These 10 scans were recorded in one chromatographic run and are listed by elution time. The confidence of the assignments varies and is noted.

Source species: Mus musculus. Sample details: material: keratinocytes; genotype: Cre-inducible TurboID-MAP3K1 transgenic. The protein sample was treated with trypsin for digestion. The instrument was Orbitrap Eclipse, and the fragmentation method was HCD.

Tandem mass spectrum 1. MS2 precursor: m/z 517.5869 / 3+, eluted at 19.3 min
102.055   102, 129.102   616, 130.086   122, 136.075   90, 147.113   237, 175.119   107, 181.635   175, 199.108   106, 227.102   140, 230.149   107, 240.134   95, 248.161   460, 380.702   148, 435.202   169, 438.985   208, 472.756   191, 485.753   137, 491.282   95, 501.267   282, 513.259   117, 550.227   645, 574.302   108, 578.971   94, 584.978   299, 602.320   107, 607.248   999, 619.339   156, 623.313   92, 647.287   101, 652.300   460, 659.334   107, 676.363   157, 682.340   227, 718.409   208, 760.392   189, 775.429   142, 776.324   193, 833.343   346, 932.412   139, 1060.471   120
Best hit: no confident match
Measured neutral mass: 1549.739 Da

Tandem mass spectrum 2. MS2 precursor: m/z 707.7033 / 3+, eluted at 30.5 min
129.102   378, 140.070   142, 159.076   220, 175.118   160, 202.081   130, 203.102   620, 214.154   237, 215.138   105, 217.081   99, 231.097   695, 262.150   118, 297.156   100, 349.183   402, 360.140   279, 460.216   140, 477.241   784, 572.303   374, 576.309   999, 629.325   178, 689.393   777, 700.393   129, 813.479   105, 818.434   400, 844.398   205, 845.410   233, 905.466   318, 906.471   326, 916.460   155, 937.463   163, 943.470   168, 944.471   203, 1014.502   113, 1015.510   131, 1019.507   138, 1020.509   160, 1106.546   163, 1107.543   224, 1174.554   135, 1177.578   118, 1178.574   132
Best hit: ASELGH[+57.0215]SLNENVLKPAQEK (prob. 0.15); alternatively ASELGHSLNE[+57.0215]NVLKPAQEK (prob. 0.10); alternatively ASE[+57.0215]LGHSLNENVLKPAQEK (prob. 0.10)
Too few site-determining ions to place the modification firmly.
Measured neutral mass: 2120.088 Da
Marked peaks (first sequence):
y1-H2O	129.102
y5	572.303
b2	159.076
y6	700.393
y7	813.479

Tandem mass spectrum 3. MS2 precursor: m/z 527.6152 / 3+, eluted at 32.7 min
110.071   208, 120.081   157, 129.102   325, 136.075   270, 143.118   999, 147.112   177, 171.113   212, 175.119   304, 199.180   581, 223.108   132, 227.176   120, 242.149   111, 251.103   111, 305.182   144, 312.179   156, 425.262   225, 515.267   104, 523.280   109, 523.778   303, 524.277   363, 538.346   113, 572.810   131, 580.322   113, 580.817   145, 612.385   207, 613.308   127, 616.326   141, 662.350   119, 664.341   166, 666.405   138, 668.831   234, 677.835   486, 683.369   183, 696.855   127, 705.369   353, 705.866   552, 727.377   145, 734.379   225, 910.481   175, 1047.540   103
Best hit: LLEEQLQH[+57.0215]EVASK (prob. 0.45); alternatively LLEEQLQHE[+57.0215]VASK (prob. 0.25)
Too few site-determining ions to place the modification firmly.
Measured neutral mass: 1579.824 Da
Marked peaks (first sequence):
a2	199.180
y11^2	677.835
y1-H2O	129.102
y11-H2O^2	668.831
y12^2	734.379
immonium H	110.071
y1	147.112
y6	727.377
y3	305.182
b5	613.308
b2	227.176

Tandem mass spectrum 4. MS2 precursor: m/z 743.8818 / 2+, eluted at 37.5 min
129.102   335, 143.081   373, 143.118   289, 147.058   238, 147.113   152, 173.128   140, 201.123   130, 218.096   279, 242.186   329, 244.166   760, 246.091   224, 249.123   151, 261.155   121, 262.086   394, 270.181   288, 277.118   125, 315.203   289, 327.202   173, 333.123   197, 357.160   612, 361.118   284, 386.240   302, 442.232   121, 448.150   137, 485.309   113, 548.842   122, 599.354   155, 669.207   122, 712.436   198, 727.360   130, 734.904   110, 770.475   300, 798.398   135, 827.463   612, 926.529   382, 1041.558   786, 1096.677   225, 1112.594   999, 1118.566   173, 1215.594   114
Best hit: [+43.0058]-ISMADVDLNVAAPK (prob. 0.30)
Measured neutral mass: 1485.749 Da
Marked peaks:
y11	1112.594
y10	1041.558
y2	244.166
b3-H2O	357.160
y8	827.463
y9	926.529
internal AA	143.081
a1	129.102
y4	386.240
y3	315.203
y7	712.436
internal LNV	327.202
y6	599.354
y1	147.113
internal VDLN	442.232
y5	485.309

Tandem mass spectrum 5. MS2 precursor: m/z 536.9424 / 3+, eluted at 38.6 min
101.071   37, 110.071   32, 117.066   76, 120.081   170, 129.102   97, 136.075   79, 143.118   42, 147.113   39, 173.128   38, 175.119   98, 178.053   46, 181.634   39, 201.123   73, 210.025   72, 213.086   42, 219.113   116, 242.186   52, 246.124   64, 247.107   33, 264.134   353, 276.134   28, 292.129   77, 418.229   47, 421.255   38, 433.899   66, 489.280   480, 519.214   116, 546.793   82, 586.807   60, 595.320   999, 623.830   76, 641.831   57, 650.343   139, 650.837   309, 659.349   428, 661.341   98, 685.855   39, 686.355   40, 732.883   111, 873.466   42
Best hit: no peptide assigned
Measured neutral mass: 1607.805 Da

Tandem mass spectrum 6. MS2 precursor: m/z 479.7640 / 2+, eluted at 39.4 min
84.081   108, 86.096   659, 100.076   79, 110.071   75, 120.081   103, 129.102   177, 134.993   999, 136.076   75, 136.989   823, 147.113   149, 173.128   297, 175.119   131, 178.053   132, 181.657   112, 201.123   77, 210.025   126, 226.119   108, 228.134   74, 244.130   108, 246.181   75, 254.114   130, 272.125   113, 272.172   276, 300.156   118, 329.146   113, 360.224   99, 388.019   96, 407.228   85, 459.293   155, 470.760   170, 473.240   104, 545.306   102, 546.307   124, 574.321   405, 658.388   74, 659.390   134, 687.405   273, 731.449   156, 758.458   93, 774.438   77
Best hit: [+27.9949]-VGSLDVNVK (prob. 0.90)
Matched intensity: 40%
Organism: Mus musculus
Measured neutral mass: 957.513 Da
Order taken from the database: V1-G2
Marked peaks:
immonium L/I	86.096
y5	574.321
y6	687.405
y1-H2O	129.102
precursor-H2O^2	470.760
y4	459.293
y1	147.113
b3-H2O	254.114
b3	272.125
internal DVN	329.146
a3	244.130
immonium K-NH3	84.081
y3	360.224
y8-H2O^2	407.228
a1	100.076
y7	774.438
y2	246.181

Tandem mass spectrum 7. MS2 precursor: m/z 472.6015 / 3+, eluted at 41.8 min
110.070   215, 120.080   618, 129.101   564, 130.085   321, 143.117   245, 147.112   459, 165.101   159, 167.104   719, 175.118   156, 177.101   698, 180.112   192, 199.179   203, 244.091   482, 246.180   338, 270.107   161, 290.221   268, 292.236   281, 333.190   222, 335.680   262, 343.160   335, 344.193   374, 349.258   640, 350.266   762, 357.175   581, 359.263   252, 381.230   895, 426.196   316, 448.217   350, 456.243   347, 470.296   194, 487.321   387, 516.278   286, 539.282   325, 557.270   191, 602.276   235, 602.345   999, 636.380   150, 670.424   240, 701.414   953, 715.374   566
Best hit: [+57.0215]-FKDPGLVDQLVK (prob. 0.45); alternatively FK[+57.0215]DPGLVDQLVK (prob. 0.20); alternatively FKD[+57.0215]PGLVDQLVK (prob. 0.05)
Too few site-determining ions to place the modification firmly.
Measured neutral mass: 1414.783 Da
Marked peaks (first sequence):
y5	602.345
y6	701.414
a1	177.101
immonium F	120.080
internal DQL	357.175
b6	715.374
y1-H2O	129.101
internal DQ	244.091
y1	147.112
y4	487.321
b3	448.217
internal LVDQ	456.243
y2	246.180
internal VDQ	343.160
y1-NH3	130.085
y3	359.263
b2	333.190
y4-NH3	470.296
internal DPG	270.107

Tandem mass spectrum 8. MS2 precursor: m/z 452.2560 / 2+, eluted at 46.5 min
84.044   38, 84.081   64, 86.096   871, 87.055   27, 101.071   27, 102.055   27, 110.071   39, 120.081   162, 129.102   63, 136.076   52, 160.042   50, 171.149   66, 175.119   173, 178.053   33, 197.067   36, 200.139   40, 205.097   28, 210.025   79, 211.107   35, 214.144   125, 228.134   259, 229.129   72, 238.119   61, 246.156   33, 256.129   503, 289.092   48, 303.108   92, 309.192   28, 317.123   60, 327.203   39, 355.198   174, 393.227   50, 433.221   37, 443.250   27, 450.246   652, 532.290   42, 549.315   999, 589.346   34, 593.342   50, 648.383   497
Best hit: [+27.9949]-NIVVGFAR (prob. 0.85)
Matched intensity: 81%
Organism: Mus musculus
Measured neutral mass: 902.497 Da
Order taken from the database: N1-I2
Marked peaks:
y5	549.315
immonium L/I	86.096
y4	450.246
b2	256.129
y6	648.383
a2	228.134
b3	355.198
y1	175.119
immonium F	120.081
y2-NH3	229.129
b2-H2O	238.119
y3	393.227
y5-NH3	532.290
a3	327.203
y4-NH3	433.221
y2	246.156
internal GF	205.097
immonium N	87.055
precursor-H2O^2	443.250

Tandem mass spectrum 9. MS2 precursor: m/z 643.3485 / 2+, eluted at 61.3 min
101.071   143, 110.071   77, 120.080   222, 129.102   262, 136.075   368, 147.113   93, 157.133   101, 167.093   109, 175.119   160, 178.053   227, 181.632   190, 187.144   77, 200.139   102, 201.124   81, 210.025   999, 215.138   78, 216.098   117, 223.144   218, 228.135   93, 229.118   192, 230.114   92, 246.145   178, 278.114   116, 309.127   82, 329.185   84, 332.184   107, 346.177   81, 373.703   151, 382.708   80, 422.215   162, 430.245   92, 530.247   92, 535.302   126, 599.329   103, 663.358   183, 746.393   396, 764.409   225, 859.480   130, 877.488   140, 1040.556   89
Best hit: H[+57.0215]NLLQTLYNI (prob. 0.45); alternatively [+57.0215]-HNLLQTLYNI (prob. 0.25)
Too few site-determining ions to place the modification firmly.
Measured neutral mass: 1284.682 Da
Marked peaks (first sequence):
b6-H2O	746.393
immonium Y	136.075
b6	764.409
y2-NH3	229.118
b5	663.358
y2	246.145
b3	422.215
b6-H2O^2	373.703
immonium Q	101.071
b7	877.488
b7-H2O	859.480
b4	535.302
internal YN	278.114
a1	167.093
b5^2	332.184
y2-H2O	228.135
internal QT	230.114
b7-H2O^2	430.245
b8	1040.556
b2	309.127
b6^2	382.708
internal TL	215.138
immonium H	110.071
internal TL-CO	187.144

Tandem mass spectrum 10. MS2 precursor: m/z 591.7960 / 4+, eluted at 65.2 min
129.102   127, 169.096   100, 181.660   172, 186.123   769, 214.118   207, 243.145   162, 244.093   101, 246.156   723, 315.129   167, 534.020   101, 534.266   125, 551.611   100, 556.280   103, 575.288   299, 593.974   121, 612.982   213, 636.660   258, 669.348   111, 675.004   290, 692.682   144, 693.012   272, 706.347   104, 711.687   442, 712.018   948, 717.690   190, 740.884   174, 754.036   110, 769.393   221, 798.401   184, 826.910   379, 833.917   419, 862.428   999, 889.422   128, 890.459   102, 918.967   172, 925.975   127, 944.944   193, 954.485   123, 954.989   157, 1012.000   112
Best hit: NVQDAIADAEQRGEH[+57.0215]ALKDAR (prob. 0.10); alternatively NVQDAIADAEQRGEHALKD[+57.0215]AR (prob. 0.10); alternatively NVQDAIADAEQRGE[+57.0215]HALKDAR (prob. 0.05)
Too few site-determining ions to place the modification firmly.
Measured neutral mass: 2363.155 Da
Marked peaks (first sequence):
y15^2	862.428
a2	186.123
y2	246.156
y14^2	826.910
y15^3	575.288
y18^3	675.004
y17^3	636.660
y13^2	769.393
y16^3	612.982
b2	214.118
y19^3	717.690
y16^2	918.967
internal QDA	315.129
y17^2 isotope	954.989
y17^2	954.485
y18^2	1012.000
internal QD	244.093
y14^3	551.611